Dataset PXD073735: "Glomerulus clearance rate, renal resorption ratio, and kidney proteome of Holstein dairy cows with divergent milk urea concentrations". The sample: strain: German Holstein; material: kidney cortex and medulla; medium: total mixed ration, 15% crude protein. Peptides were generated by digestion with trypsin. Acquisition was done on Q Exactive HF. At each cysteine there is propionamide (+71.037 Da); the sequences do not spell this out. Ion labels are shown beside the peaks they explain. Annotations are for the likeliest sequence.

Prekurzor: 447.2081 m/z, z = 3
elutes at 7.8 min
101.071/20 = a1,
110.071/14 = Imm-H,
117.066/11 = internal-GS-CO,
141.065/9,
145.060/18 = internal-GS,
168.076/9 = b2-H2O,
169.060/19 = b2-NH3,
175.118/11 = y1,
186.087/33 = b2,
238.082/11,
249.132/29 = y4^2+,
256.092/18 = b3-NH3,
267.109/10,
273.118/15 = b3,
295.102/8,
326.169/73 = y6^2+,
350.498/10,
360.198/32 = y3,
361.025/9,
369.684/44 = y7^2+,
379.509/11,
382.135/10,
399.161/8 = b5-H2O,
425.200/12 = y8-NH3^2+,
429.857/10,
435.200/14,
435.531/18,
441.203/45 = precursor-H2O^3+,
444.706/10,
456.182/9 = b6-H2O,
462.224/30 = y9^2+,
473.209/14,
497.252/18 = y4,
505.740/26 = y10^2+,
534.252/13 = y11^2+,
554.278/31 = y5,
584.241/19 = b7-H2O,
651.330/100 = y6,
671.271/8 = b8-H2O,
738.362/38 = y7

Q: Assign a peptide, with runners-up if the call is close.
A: QGSGSGQSPGHGQR
Estimated probability: 99%
Other contenders: -

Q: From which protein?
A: Hornerin (HRNR, Q86YZ3, Homo sapiens), residues 1118 to 1131.